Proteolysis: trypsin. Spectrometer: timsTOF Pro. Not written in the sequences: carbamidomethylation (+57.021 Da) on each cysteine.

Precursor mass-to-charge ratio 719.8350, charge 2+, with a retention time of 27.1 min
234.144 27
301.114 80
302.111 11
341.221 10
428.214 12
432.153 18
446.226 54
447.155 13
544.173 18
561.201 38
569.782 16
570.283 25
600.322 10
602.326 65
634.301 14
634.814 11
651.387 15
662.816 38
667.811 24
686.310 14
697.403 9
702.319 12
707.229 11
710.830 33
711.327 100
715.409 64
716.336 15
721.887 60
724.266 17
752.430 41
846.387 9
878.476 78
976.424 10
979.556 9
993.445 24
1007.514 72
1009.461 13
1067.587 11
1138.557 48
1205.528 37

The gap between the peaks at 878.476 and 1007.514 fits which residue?
For a gap of 129.038, the match is glutamate (E), with residue mass 129.043.

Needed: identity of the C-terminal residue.
Lysine, symbol K.

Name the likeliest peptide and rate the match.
{"NGEMEYLRPDSK": "99%"}

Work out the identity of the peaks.
711.327 precursor-NH3^2, 301.114 b3, 878.476 y7, 1007.514 y8, 602.326 y5, 715.409 y6, 446.226 y4, 1138.557 y9, 561.201 b5, 662.816 y11^2, 1205.528 b10, 710.830 precursor-H2O^2, 234.144 y2, 993.445 b8, 544.173 b5-NH3, 432.153 b4, 724.266 b6, 569.782 y9^2, 634.301 y10^2, 447.155 int(GEME), 428.214 y4-H2O, 707.229 b6-NH3, 976.424 b8-NH3, 697.403 y6-H2O

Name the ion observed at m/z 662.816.
At m/z 662.816 the ion is y11^2, which denotes the last 11 residues (GEMEYLRPDSK), charge 2+.